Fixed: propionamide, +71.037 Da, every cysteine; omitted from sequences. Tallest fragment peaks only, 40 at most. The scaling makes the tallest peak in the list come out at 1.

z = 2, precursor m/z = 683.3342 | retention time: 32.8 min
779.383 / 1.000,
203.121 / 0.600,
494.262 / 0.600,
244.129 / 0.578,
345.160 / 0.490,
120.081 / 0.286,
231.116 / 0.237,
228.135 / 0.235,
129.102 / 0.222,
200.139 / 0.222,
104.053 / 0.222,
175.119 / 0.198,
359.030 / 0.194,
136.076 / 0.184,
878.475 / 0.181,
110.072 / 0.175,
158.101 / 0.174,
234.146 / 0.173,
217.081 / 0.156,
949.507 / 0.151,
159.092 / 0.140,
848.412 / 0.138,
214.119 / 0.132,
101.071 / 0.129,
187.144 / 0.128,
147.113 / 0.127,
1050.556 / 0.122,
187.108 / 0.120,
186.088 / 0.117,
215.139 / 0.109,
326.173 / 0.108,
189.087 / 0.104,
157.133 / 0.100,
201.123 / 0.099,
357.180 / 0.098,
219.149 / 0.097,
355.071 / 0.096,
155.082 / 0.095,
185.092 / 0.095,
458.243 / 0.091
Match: MVNLEPGMPYSK (firm)
Mods: none; Chemical formula: C60H96N14O18S2; Calculated monoisotopic mass: 1364.6468 Da; Explained intensity: 55%; Order taken from the database: M1-V2, P6-M8, P9-Y10
Marked peaks:
| m/z | ion |
|---|---|
| 147.113 | y1 |
| 234.146 | y2 |
| 494.262 | y4 |
| 779.383 | y7 |
| 231.116 | b2 |
| 345.160 | b3 |
| 458.243 | b4 |
| 129.102 | y1-H2O |
| 203.121 | a2 |
| 155.082 | PG internal |
| 200.139 | NL-CO internal |
| 214.119 | VN internal |
| 228.135 | NL internal |
| 357.180 | NLE internal |
| 104.053 | immonium M |
| 136.076 | immonium Y |

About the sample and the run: Proteolysis: trypsin. Tandem mass spectra were obtained on Q Exactive.